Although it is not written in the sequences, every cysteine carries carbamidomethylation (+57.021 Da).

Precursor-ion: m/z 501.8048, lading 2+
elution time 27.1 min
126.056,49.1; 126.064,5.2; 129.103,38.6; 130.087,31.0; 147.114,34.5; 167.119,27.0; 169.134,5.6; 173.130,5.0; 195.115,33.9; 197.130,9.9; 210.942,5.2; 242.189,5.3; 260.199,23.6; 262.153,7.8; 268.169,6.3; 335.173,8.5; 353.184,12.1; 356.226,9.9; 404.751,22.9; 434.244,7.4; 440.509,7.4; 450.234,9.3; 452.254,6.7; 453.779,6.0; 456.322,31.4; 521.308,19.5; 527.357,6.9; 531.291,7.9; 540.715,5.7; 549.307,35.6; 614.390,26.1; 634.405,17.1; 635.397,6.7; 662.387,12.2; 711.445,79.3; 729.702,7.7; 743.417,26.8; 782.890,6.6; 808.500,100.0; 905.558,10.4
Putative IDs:
1. PPPPSAPVIK	99%
Modifications: none
Molecular formula: C48H79N11O12
Calculated monoisotopic mass: 1001.5910 Da
Precursor mass error: +4.1 ppm
Matched intensity: 75%
From protein: SH3 domain-containing kinase-binding protein 1 (SH3KBP1, Q96B97)
Species: Homo sapiens
Observed mass: 1001.595 Da
Residues the ladder does not order: P7-V8
Matched peaks:
147.114  y1
260.199  y2
456.322  y4
527.357  y5
614.390  y6
711.445  y7
356.226  y7^2
808.500  y8
404.751  y8^2
905.558  y9
195.115  b2
743.417  b8
129.103  y1-H2O
130.087  y1-NH3
242.189  y2-H2O
167.119  a2
169.134  PV-CO internal
197.130  PV internal
268.169  APV internal
353.184  PPSA internal
452.254  PSAPV internal
549.307  PPSAPV internal

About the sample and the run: organism=Homo sapiens. Enzyme used for proteolysis: trypsin. MS/MS fragmentation: HCD.